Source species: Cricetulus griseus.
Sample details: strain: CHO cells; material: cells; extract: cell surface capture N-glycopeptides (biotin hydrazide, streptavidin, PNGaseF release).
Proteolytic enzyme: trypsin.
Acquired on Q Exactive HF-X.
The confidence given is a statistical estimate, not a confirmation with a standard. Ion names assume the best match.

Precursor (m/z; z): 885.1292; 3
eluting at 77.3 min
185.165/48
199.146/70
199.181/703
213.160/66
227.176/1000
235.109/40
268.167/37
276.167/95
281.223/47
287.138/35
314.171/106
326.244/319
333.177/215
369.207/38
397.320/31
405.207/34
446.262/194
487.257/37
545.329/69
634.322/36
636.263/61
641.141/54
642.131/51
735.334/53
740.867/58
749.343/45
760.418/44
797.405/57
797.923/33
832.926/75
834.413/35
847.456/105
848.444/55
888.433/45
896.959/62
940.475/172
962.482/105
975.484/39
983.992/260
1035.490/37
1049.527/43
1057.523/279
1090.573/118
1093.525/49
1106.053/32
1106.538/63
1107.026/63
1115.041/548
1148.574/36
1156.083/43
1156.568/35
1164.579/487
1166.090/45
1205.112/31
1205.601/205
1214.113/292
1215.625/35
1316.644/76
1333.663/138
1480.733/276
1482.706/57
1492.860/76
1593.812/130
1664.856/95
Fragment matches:
m/z 333.177: y3 +GEK
m/z 446.262: y4 +L
m/z 545.329: y5 +V
m/z 760.418: y7 +SQ
m/z 847.456: y8 +S
m/z 962.482: y9 +N[Deamidated]
m/z 1090.573: y10 +K
m/z 1205.601: y11 +D
m/z 1333.663: y12 +Q
m/z 1480.733: y13 +F
m/z 740.867: y13 2+
m/z 1593.812: y14 +L
m/z 797.405: y14 2+
m/z 1664.856: y15 +A
m/z 832.926: y15 2+
m/z 896.959: y16 2+ +Q
m/z 940.475: y17 2+ +S
m/z 983.992: y18 2+ +S
m/z 1057.523: y19 2+ +F
m/z 1115.041: y20 2+ +D
m/z 1164.579: y21 2+ +V
m/z 1214.113: y22 2+ +V
m/z 227.176: b2 +LL
m/z 326.244: b3 +V
m/z 1316.644: y12-NH3
m/z 975.484: y18-NH3 2+
m/z 1106.538: y20-NH3 2+
m/z 1205.112: y22-H2O 2+
m/z 199.181: a2
m/z 185.165: internal LV-CO
m/z 199.146: internal VV
m/z 213.160: internal LV
m/z 235.109: internal FS
m/z 314.171: internal VVD
First choice: LLVVDFSSQALFQDKN[Deamidated]SSQVLGEK [98%]
Theoretical neutral mass: 2652.3647 Da
Mass error: +0.4 ppm
Share of listed intensity explained: 83%
Bonds covered: 19 of 23
Protein match: Adhesion G-protein coupled receptor G1 (Adgrg1, A0A9J7FJA0)
Location: 293-316
Order not fixed by the main ion series: S18-Q19, G22-K24